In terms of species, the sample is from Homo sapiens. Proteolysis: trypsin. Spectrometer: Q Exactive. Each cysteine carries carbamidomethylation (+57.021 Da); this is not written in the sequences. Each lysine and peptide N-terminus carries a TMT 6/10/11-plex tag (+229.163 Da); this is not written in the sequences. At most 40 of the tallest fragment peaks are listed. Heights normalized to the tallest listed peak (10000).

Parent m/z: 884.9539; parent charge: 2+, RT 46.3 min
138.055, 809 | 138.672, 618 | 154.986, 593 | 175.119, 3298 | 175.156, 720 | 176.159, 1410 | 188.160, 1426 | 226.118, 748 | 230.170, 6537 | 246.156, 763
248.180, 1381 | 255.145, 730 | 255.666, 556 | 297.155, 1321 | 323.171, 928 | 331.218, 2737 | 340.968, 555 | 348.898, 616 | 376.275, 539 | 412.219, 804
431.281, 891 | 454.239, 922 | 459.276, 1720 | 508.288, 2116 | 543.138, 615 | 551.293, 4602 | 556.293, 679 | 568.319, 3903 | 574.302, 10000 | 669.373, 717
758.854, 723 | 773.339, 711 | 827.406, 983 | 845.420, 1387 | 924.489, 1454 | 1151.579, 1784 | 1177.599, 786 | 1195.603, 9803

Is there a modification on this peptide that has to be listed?
No, nothing to report.

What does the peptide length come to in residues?
15 residues long.

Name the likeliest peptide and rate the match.
TQDPSSPGTTPPQAR - 99%

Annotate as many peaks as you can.
175.12: y1
226.12: internal PQ
230.17: intact tag
246.16: y2
297.16: internal PQA
323.17: internal PPQ
331.22: b1
431.28: a2
454.24: y4-NH3
459.28: b2
551.29: y5-NH3
556.29: b3-H2O
568.32: y5
574.30: b3
669.37: y6
827.41: b6-H2O
845.42: b6
924.49: y9
1177.60: y12-H2O
1195.60: y12

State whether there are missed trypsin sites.
Count: 0.